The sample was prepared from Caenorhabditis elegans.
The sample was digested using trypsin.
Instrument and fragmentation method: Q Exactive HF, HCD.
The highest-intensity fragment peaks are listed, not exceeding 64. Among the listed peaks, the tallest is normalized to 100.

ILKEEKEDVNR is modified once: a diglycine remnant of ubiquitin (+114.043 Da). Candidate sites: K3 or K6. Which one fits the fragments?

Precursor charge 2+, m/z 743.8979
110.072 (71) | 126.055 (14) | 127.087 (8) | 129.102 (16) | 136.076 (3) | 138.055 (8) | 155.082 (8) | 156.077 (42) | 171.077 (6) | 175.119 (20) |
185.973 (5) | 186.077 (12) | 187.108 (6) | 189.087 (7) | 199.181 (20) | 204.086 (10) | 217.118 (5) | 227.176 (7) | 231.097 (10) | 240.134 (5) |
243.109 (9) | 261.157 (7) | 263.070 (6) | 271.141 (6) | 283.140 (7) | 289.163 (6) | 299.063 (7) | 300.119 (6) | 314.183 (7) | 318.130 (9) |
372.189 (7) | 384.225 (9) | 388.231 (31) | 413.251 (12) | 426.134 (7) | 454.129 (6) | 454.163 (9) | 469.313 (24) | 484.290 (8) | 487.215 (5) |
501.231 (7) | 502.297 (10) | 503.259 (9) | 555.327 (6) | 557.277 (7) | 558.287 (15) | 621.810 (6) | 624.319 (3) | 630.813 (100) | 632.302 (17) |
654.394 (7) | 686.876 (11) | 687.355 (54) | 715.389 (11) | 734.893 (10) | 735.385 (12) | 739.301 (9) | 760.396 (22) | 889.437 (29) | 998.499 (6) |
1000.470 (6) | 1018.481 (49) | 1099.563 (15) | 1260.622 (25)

So it is K3: ILK[+114.0429]EEKEDVNR. What is seen for b3+ at 469.313, y7+ at 889.437 and y8+ at 1018.481 fits K3 and does not fit K6.

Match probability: 0.99
Fragment ions:
* 175.119 = y1+
* 289.163 = y2+
* 388.231 = y3+
* 503.259 = y4+
* 632.302 = y5+
* 760.396 = y6+
* 889.437 = y7+
* 1018.481 = y8+
* 1260.622 = y9+
* 630.813 = y9++
* 687.355 = y10++
* 227.176 = b2+
* 469.313 = b3+
* 1099.563 = b8+
* 372.189 = y6-NH3++
* 1000.470 = y8-H2O+
* 501.231 = y8-NH3++
* 621.810 = y9-H2O++
* 199.181 = a2+
* 734.893 = parent-H2O++
* 735.385 = parent-NH3++